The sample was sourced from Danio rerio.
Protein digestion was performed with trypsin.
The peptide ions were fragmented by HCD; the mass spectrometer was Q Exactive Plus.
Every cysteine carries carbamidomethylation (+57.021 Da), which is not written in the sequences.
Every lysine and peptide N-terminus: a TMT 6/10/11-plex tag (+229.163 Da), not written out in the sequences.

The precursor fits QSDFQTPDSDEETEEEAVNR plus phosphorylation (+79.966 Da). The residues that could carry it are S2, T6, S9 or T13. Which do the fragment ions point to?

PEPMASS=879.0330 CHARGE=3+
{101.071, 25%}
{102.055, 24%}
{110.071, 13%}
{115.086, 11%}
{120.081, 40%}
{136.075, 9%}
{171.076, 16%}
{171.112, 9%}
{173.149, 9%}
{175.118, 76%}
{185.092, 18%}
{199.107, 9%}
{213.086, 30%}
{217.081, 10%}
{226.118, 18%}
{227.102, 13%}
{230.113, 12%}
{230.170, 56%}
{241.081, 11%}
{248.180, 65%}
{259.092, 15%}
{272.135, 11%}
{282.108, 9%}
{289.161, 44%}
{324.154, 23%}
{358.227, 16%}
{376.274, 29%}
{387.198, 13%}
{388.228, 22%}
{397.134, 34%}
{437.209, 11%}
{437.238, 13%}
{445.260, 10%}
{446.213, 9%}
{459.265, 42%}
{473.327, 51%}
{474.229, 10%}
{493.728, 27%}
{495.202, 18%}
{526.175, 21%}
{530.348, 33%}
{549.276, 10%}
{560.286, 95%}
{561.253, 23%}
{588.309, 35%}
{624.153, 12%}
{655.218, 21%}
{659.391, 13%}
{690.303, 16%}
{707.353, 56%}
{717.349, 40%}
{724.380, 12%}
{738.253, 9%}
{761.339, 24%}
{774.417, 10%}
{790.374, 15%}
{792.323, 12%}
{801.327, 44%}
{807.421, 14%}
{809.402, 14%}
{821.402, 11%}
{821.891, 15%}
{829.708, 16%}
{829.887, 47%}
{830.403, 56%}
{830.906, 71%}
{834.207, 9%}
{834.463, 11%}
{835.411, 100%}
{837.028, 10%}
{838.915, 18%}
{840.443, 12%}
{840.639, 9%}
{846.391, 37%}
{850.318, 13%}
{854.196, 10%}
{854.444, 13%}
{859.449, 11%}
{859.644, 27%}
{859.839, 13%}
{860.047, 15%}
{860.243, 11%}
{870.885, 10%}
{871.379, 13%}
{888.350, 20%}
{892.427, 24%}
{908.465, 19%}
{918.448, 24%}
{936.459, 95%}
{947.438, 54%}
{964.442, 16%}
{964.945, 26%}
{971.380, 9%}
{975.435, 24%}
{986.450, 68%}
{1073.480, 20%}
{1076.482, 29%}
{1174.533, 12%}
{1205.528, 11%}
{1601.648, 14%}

Fits S9, not T6: y14 2+ at 850.318 and b6 at 936.459. The observation of y8 at 947.438, y9 at 1076.482 and y10 at 1205.528 is consistent with S9 and inconsistent with T13. Localization to S9 is in line with b3 at 560.286, b5 at 835.411 and b6 at 936.459; localization to S2 is not. The peptide is QSDFQTPDS[+79.9663]DEETEEEAVNR; the site is S9.

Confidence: 99%
Fragment ions: 101.071 -> immonium Q, 102.055 -> immonium E, 120.081 -> immonium F, 175.118 -> y1, 230.170 -> tag ion, 272.135 -> y2-NH3, 289.161 -> y2, 358.227 -> b1, 388.228 -> y3, 445.260 -> b2, 459.265 -> y4, 560.286 -> b3, 588.309 -> y5, 624.153 -> PDS[+79.9663]DE internal, 707.353 -> b4, 717.349 -> y6, 801.327 -> y14-H3PO4 2+, 807.421 -> a5, 835.411 -> b5, 846.391 -> y7, 850.318 -> y14 2+, 908.465 -> a6, 918.448 -> b6-H2O, 936.459 -> b6, 947.438 -> y8, 1076.482 -> y9, 1205.528 -> y10, 1601.648 -> y14-H3PO4